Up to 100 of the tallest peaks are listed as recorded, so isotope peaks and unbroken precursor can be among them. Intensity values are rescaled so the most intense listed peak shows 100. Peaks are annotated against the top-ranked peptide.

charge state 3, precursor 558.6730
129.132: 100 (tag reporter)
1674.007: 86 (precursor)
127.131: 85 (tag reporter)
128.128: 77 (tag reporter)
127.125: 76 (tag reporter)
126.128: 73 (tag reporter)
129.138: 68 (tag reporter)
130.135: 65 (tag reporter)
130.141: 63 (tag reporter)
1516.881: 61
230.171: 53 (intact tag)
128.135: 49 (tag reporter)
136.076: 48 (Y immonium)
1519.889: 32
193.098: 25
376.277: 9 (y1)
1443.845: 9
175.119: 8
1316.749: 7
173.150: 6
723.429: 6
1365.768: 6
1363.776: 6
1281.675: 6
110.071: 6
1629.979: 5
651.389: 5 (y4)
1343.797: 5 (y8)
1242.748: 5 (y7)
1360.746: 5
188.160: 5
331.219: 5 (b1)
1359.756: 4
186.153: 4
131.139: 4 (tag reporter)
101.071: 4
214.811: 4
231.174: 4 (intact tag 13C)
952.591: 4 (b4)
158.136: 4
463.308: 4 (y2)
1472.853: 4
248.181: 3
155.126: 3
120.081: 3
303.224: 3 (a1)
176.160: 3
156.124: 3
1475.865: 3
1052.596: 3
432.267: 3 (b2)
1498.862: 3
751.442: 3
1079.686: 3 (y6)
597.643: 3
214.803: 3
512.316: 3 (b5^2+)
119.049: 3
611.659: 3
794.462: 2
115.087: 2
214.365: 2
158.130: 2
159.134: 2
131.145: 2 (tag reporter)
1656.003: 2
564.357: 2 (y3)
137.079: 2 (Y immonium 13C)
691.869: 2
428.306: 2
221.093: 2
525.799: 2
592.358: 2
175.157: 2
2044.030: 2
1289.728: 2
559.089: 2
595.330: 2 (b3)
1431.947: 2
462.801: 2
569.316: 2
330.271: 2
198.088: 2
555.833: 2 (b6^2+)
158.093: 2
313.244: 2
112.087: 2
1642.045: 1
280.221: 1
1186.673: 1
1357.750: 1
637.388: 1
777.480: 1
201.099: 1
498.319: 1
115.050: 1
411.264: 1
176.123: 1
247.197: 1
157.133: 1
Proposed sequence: [TMT6plex]-TTYK[TMT6plex]ASTSK[TMT6plex]
How sure: very strong
PTMs: a TMT 6/10/11-plex tag on the N-terminus, a TMT 6/10/11-plex tag on K4 and a TMT 6/10/11-plex tag on K9
Formula: C66[13C]12H131N14[15N]3O22
Precursor mass error: +0.2 ppm
Matched intensity: 74%
Protein match: WD repeat-containing protein 37 (WDR37, Q9Y2I8)
Precursor neutral mass: 1672.997 Da

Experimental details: Sample organism: Homo sapiens. The sample: strain: iPSC line with NKX2-1 GFP and SFTPC tdTomato reporters; material: iPSC-derived alveolar epithelial type 2 cells; genotype: doxycycline-inducible KRAS G12D in AAVS1; extract: whole proteome; tmt mix: doxycycline vs vehicle. Proteins were cut into peptides with trypsin. Acquired on Q Exactive HF-X. The software merged each recognised isotope cluster into one peak at charge 1.